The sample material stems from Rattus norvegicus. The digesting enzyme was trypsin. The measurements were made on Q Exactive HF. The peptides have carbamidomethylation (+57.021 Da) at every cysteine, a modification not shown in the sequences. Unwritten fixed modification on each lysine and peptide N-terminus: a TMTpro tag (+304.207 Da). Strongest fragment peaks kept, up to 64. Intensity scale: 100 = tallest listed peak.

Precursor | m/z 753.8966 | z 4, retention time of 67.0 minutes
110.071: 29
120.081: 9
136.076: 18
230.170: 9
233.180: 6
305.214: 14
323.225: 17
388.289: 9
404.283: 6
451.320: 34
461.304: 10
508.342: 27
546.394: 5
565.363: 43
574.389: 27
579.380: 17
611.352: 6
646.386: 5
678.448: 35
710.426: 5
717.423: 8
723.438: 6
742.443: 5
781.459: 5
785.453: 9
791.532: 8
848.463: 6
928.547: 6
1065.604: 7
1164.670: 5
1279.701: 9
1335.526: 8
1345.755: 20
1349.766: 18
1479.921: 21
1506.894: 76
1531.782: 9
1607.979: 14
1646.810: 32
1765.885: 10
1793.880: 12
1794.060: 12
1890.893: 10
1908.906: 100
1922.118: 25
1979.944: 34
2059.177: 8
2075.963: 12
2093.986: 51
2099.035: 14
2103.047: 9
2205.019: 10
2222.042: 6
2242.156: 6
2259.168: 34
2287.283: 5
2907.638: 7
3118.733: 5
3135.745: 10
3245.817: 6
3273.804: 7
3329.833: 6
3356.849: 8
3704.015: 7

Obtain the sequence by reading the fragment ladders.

The precursor's neutral mass is 3011.557 Da, given m/z 753.8966 and charge 4+.

y series, read from the C-terminus, beginning at water plus a proton (19.018):
y1 451.320: +432.302 = K(+304.21)
y2 565.363: +114.043 = N
y3 678.448: +113.085 = L/I
y4 791.532: +113.084 = L/I
MH+ minus the last y ion: 2221.03 = unidentified residues

Here is the b series, read from the N-terminus and starting from a proton (1.007):
b1 404.283: +403.276 = V with the terminal +304.21
b2 461.304: +57.021 = G
b3 574.389: +113.085 = L/I
b? 928.547: +354.158 = unidentified residues
b? 1065.604: +137.057 = H
b? 1164.670: +99.066 = V
b? 1279.701: +115.031 = D
b? 1531.782: +252.081 = a gap that may be D + H (this step gives no order)
b? 1646.810: +115.028 = D
b? 1793.880: +147.070 = F
b? 1908.906: +115.026 = D
b? 1979.944: +71.038 = A
b? 2093.986: +114.042 = N
b? 2222.042: +128.056 = Q

Combined: VGL<gap 354.158>HVD<gap 252.081>DFDANQLLNK. These steps give only the mass of each gap. L stands for leucine or isoleucine, which have the same mass.

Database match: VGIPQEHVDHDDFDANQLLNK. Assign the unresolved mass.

354.158 Da is PQE, whose residues add up to 354.154.
252.081 Da is HD, whose residues add up to 252.086.
Whole peptide: calculated 3011.560 Da, measured 3011.557.

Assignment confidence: 99%
Peak labels: 451.320: y1, 565.363: y2, 678.448: y3, 791.532: y4, 404.283: b1, 461.304: b2, 574.389: b3, 928.547: b6, 1065.604: b7, 1164.670: b8, 1279.701: b9, 1531.782: b11, 1646.810: b12, 1793.880: b13, 1908.906: b14, 1979.944: b15, 2093.986: b16, 2222.042: b17, 1890.893: b14-H2O, 2075.963: b16-H2O, 2205.019: b17-NH3, 546.394: a3, 1765.885: a13, 110.071: Imm-H, 120.081: Imm-F, 305.214: intact tag